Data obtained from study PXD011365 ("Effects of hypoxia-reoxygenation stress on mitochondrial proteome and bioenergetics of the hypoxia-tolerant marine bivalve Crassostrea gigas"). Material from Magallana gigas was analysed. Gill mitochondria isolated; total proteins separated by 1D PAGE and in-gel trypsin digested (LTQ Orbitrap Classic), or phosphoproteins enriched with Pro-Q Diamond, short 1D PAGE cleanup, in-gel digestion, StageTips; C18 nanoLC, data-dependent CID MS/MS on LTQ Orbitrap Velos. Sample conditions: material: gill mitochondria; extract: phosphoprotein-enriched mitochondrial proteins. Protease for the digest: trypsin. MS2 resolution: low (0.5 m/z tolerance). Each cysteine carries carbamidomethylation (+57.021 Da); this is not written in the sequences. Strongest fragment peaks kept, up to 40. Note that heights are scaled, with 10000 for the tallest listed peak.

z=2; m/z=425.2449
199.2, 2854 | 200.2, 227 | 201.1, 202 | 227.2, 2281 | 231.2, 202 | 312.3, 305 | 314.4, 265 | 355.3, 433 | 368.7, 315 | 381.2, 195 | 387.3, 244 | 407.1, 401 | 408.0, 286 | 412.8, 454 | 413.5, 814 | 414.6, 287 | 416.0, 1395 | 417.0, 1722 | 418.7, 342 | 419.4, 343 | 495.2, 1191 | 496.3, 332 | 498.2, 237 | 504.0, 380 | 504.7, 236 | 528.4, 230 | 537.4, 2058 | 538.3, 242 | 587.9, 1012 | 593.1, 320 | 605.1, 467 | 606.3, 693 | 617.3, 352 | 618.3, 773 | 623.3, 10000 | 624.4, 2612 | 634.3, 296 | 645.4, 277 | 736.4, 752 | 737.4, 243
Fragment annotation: 381.2 -> y3 +SFK; 495.2 -> y4 +N; 623.3 -> y5 +Q; 736.4 -> y6 +L; 227.2 -> b2 +LL; 355.3 -> b3 +Q; 606.3 -> y5-NH3; 199.2 -> a2; 416.0 -> precursor-H2O²⁺; 496.3 -> y4 13C; 624.4 -> y5 13C; 737.4 -> y6 13C
Interpretation: LLQNSFK 99%
Modified residues: none; Chemical formula: C39H64N10O11; Calculated mass: 848.4756 Da; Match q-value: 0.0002; Measured neutral mass: 848.475 Da; Residues the ladder does not order: S5-K7